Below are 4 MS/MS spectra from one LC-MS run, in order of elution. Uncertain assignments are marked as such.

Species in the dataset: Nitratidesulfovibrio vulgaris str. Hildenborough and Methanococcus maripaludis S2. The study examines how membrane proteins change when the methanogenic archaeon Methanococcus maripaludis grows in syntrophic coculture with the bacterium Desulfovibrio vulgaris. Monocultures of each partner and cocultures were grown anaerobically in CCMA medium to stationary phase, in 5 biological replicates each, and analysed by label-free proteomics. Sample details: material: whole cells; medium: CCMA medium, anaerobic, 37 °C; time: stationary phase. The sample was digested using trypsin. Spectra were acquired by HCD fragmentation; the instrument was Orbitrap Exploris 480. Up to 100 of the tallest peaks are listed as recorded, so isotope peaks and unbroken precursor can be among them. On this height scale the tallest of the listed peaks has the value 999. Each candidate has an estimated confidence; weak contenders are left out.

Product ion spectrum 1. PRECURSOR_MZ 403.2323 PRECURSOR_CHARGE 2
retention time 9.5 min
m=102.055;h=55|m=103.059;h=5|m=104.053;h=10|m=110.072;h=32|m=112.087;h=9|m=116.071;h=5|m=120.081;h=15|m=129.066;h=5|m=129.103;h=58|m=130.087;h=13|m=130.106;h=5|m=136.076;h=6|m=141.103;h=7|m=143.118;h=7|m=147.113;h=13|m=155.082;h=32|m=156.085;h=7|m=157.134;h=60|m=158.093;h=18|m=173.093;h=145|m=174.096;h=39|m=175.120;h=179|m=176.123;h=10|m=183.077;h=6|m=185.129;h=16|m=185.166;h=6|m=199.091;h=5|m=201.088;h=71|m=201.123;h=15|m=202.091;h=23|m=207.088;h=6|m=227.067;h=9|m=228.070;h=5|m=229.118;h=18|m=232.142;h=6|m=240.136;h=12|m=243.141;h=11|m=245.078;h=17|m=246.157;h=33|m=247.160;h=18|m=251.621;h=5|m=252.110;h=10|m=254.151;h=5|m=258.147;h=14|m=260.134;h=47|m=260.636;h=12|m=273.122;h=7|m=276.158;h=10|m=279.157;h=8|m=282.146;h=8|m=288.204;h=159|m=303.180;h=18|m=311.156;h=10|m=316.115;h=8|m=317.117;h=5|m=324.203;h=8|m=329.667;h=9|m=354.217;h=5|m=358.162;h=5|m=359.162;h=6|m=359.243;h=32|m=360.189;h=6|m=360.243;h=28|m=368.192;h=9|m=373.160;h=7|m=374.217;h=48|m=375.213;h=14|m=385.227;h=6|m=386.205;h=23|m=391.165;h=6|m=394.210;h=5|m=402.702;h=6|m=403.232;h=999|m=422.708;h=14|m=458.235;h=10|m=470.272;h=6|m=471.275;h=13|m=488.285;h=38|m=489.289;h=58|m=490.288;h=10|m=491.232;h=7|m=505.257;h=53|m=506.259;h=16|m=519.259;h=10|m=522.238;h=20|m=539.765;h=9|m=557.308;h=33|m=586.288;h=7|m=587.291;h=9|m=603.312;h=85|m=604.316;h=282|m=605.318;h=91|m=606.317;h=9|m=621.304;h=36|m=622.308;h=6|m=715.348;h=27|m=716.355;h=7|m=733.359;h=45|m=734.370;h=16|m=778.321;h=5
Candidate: not identified

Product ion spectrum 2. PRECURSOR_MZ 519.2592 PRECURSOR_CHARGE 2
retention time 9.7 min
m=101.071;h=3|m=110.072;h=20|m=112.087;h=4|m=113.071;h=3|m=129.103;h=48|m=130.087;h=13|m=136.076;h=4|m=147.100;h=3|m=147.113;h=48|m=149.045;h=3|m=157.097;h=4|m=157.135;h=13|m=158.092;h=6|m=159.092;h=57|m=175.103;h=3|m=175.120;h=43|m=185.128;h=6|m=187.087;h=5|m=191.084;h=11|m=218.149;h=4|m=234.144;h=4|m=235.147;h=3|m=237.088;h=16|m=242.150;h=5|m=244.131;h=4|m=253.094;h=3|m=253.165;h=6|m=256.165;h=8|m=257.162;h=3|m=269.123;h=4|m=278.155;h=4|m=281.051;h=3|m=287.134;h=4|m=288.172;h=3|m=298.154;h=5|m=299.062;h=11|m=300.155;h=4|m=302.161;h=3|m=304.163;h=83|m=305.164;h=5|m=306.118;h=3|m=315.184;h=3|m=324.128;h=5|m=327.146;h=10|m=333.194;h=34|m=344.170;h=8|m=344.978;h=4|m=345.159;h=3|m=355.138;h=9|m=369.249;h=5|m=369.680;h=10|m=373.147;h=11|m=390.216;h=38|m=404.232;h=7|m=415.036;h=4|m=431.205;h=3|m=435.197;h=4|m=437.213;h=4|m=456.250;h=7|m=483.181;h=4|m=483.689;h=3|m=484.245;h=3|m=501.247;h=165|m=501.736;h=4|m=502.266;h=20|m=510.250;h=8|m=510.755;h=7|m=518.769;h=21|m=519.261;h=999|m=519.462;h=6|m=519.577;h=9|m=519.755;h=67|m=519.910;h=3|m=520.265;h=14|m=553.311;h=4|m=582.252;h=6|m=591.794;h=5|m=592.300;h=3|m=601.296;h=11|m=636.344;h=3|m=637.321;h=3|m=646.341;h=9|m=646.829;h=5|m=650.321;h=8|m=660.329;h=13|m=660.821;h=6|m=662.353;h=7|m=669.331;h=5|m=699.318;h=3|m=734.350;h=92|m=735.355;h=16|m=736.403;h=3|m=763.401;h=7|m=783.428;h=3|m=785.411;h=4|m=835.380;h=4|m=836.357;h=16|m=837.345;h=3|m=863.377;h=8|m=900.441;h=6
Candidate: ALDRYDER, uncertain, 60%
Marked peaks: 112.087 = R-NH3 immonium, 136.076 = Y immonium, 157.135 = a2, 158.092 = y1-NH3, 175.120 = y1, 185.128 = b2, 287.134 = y2-NH3, 300.155 = b3, 304.163 = y2, 305.164 = y2 M+1, 369.680 = y5++, 435.197 = int DRY, 456.250 = b4, 510.250 = p-H2O++, 510.755 = p-H2O++ M+1, 582.252 = y4, 734.350 = b6, 735.355 = b6 M+1, 835.380 = y6-H2O, 836.357 = y6-NH3, 863.377 = b7

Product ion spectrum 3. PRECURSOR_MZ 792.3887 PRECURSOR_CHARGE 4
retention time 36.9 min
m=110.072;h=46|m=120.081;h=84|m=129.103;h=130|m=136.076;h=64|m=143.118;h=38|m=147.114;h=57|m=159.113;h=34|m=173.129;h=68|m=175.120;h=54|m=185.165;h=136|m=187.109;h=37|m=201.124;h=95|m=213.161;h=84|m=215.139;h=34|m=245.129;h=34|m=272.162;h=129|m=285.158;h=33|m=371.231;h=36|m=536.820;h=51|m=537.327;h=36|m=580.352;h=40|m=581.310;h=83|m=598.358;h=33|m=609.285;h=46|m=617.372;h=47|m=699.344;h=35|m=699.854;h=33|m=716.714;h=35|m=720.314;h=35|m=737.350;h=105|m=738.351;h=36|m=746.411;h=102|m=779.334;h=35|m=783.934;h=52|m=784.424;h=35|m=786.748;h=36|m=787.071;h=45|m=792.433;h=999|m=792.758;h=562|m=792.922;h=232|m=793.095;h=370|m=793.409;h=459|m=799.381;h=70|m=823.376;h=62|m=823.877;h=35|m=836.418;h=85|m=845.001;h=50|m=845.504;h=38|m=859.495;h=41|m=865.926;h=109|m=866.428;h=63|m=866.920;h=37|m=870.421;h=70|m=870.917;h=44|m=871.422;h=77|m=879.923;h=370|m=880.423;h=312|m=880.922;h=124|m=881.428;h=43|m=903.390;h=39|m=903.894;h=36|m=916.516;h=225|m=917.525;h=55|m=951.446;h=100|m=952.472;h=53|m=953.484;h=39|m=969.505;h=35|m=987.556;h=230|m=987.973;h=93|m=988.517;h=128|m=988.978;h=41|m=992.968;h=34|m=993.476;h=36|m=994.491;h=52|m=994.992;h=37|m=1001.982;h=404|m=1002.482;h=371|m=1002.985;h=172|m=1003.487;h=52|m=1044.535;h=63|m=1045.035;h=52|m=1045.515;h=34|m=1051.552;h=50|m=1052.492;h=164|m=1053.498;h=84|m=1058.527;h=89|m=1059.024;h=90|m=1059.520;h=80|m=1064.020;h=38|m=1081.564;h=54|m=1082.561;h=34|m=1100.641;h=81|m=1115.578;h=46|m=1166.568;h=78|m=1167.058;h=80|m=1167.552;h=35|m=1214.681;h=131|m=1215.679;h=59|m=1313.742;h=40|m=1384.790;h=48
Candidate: unassigned
Part of the spectrum fits: TVAVNLAGIEGTLAAGK/2 at m/z 792.96, with 147.114 = y1, 201.124 = b2, 272.162 = b3, 371.231 = b4, 598.358 = b6, 916.516 = y10, 1214.681 = y13, 1313.742 = y14

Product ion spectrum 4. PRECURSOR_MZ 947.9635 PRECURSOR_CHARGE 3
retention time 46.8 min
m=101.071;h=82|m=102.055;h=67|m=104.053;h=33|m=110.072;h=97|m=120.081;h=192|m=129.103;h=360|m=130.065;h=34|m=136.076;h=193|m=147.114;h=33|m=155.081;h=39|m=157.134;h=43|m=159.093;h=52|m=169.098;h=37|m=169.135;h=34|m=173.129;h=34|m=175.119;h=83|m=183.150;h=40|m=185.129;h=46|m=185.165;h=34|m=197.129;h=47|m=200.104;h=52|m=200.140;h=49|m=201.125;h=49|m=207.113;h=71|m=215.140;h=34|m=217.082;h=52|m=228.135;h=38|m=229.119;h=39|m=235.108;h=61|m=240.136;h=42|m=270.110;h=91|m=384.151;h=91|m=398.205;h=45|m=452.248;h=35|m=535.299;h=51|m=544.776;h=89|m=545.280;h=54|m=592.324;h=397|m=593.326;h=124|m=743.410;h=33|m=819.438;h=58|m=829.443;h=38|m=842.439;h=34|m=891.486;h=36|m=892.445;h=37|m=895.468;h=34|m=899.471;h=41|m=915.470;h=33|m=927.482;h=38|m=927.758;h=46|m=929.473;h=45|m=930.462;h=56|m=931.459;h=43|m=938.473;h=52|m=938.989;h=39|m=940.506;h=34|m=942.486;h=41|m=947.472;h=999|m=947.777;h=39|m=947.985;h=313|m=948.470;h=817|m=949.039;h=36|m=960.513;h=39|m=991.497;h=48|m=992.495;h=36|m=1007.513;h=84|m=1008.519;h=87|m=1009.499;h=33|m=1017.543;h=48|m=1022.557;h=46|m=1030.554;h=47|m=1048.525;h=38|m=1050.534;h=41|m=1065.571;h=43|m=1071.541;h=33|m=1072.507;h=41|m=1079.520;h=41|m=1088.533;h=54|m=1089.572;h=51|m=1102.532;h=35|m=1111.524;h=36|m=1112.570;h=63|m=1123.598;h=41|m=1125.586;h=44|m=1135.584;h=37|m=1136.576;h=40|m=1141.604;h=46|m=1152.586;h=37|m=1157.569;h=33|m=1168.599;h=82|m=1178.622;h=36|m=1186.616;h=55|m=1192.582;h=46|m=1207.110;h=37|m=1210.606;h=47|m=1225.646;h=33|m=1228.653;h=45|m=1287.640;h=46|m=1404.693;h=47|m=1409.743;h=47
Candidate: no confident match